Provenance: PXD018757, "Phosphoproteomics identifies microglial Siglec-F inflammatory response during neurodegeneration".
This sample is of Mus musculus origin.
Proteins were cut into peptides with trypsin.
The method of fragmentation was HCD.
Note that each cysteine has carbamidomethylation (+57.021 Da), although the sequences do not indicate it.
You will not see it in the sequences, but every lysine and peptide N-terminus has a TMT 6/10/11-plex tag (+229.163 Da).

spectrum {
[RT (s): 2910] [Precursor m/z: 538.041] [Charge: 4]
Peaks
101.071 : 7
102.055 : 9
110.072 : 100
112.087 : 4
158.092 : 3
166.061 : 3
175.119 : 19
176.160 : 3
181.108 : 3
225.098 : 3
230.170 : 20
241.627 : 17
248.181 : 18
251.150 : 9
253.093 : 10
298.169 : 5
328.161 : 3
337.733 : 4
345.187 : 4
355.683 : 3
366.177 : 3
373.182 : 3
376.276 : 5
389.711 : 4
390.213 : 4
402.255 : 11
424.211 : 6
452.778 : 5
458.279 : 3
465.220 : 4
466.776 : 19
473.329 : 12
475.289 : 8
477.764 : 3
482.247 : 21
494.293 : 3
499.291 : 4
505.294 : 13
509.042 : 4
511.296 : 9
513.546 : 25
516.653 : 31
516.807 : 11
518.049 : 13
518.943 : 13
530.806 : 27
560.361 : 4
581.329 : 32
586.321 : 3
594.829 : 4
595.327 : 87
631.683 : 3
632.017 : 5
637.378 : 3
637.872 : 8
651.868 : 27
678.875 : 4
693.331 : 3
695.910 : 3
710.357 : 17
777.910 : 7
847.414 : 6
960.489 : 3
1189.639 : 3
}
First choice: SKEEQELHDIHS(-h2o)TR
How sure: 0.70
Alternatives: SKEEQELHDIHST(-h2o)R (0.20)
Protein's organism: Mus musculus; Observed mass: 2148.135 Da
Ion assignments, assuming the first:
* 101.07 = immonium Q
* 102.06 = immonium E
* 110.07 = immonium H
* 112.09 = immonium R-NH3
* 158.09 = y1-NH3
* 175.12 = y1
* 225.10 = int. HD-CO
* 230.17 = cleaved tag
* 241.63 = y4(2+)
* 251.15 = int. LH
* 253.09 = int. HD
* 298.17 = y5(2+)
* 328.16 = y3-NH3
* 337.73 = b2(2+)
* 345.19 = y3
* 355.68 = y6(2+)
* 366.18 = int. LHD
* 402.26 = b3(2+)
* 424.21 = y7(2+)
* 465.22 = y4-NH3
* 466.78 = b4(2+)
* 482.25 = y4
* 518.94 = b9(3+)
* 530.81 = b5(2+)
* 586.32 = b6-H2O(2+)
* 595.33 = y5
* 651.87 = b7(2+)
* 693.33 = y6-NH3
* 710.36 = y6
* 777.91 = b9(2+)
* 847.41 = y7
* 1189.64 = b6